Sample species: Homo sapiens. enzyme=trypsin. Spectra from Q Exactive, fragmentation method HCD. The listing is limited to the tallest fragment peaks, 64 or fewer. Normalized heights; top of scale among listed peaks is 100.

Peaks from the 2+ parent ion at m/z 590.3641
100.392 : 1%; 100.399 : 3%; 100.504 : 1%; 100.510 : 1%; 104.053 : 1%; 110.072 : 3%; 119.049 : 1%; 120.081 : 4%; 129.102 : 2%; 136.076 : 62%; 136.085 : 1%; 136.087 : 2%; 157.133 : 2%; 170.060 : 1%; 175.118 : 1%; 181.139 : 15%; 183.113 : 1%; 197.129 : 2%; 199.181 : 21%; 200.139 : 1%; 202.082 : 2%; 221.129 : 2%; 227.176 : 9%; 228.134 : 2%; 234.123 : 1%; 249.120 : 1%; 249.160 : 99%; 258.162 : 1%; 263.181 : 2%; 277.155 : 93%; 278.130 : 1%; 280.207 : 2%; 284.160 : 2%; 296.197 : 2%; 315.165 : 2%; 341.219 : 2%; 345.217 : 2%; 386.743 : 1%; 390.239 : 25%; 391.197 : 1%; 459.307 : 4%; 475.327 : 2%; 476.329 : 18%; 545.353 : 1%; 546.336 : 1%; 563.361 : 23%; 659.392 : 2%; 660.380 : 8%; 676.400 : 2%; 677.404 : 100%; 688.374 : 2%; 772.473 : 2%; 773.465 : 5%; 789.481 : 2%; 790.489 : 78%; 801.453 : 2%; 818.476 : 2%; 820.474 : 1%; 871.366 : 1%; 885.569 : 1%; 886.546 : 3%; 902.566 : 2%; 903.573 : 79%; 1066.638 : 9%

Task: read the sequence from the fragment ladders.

For the precursor at m/z 590.3641 in charge state 2+, the neutral mass is 1178.714 Da.

Start at 19.018 (water plus a proton) and follow the y series from the C-terminus:
y1 181.139: +162.121 = R(+6.02)
y2 280.207: +99.068 = V
y4 476.329: +196.122 = possibly P + V
y5 563.361: +87.032 = S
y6 677.404: +114.043 = N
y7 790.489: +113.085 = L/I
y8 903.573: +113.084 = L/I
y9 1066.638: +163.065 = Y
MH+ - last y ion: 113.08 = L/I

b ladder, read from the N-terminal end, beginning with a proton (1.007):
b2 277.155: +276.148 = possibly L/I + Y
b3 390.239: +113.084 = L/I
b ion 801.453: +411.214 = residues left unassigned
Subtract the last b ion from the whole peptide (MH+, less water): 360.26 = residues left unassigned

Across the two ladders, b 801.453 to the complement of y 476.329: 97.05 = P
Across the two ladders, b 801.453 to the complement of y 280.207: 99.07 = V

Sequence matched: LYLINSPVVR(+6) (theoretical mass 1178.712 Da). The mass differences alone cannot distinguish L from I.

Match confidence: firm
Ions assigned: {"181.139": "y1", "280.207": "y2", "476.329": "y4", "563.361": "y5", "677.404": "y6", "790.489": "y7", "903.573": "y8", "1066.638": "y9", "277.155": "b2", "390.239": "b3", "801.453": "b7", "263.181": "y2-17", "459.307": "y4-17", "545.353": "y5-18", "546.336": "y5-17", "659.392": "y6-18", "660.380": "y6-17", "772.473": "y7-18", "773.465": "y7-17", "386.743": "y7-18(2+)", "885.569": "y8-18", "886.546": "y8-17", "249.160": "a2", "197.129": "int(PV)", "199.181": "int(LI-28)", "200.139": "int(IN-28)", "202.082": "int(NS)", "227.176": "int(LI)", "228.134": "int(IN)", "284.160": "int(SPV)", "296.197": "int(PVV)", "315.165": "int(INS)", "341.219": "int(LIN)", "136.076": "Imm-Y"}